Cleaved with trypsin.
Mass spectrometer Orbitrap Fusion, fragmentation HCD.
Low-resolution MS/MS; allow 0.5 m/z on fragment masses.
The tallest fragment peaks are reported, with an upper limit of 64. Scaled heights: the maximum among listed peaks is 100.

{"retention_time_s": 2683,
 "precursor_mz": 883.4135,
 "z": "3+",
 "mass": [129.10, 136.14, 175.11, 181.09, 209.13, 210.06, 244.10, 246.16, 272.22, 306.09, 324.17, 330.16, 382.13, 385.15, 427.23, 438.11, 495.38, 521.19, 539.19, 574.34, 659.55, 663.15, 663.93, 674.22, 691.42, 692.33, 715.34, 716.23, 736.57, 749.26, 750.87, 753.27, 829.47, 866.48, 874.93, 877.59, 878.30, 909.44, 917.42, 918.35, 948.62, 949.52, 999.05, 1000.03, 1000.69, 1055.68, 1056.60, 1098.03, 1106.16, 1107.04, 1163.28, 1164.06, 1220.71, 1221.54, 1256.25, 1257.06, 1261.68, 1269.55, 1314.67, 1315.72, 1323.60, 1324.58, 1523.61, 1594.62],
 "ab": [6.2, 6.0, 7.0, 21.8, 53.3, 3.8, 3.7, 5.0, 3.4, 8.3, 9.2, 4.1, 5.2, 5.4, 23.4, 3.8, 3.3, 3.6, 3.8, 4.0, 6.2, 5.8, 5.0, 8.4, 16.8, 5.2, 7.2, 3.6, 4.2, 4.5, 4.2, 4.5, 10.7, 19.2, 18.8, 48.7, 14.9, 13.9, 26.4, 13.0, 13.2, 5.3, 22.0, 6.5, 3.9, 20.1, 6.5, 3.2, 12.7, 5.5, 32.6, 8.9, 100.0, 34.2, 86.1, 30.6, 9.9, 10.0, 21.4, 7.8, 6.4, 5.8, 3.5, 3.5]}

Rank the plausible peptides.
{"HADNTLTFGPRDGYADGWAQAGTAR": "99%"}

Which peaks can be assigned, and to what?
mz,ion
175.11,y1
246.16,y2
674.22,y7
917.42,y9
1323.60,y13
1594.62,y15
874.93,y17^2+
948.62,y18^2+
999.05,y19^2+
1055.68,y20^2+
1106.16,y21^2+
1163.28,y22^2+
1220.71,y23^2+
1256.25,y24^2+
209.13,b2
324.17,b3
438.11,b4
539.19,b5
753.27,b7
866.48,b16^2+
330.16,y3-17
306.09,b3-18
521.19,b5-18
181.09,a2
877.59,parent-18^3+
136.14,imm(Y)
918.35,y9 isotope
1324.58,y13 isotope